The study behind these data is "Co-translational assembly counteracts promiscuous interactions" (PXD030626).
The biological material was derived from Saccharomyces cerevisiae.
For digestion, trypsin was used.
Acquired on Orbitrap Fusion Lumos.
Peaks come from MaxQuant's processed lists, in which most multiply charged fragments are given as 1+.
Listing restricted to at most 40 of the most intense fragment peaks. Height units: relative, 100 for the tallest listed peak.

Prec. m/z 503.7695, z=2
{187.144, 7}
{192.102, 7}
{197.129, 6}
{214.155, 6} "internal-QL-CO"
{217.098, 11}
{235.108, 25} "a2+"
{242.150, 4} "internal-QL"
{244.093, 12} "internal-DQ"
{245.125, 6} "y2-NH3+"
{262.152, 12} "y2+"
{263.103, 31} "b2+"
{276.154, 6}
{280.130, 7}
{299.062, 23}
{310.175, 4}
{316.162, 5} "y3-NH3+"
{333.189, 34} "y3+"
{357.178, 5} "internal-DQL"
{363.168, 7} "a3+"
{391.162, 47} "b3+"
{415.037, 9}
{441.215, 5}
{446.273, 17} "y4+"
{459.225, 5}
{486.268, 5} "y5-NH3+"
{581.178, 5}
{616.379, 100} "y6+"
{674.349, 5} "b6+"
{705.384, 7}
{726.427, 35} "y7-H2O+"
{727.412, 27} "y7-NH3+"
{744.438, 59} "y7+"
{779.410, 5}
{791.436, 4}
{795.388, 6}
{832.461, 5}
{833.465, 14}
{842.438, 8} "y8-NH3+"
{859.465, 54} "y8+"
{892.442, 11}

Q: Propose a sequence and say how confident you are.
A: FDQLGLASR
How sure: near certain

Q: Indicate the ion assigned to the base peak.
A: At m/z 616.379 the ion is y6+, which denotes the last 6 residues (LGLASR), charge 1+.

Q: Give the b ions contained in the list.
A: b2, b3 and b6.

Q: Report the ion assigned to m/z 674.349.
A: Peak at m/z 674.349, assigned b6+: the first 6 residues (FDQLGL), charge 1+.

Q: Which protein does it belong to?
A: Clathrin heavy chain (CHC1, P22137), residues 1496 to 1504.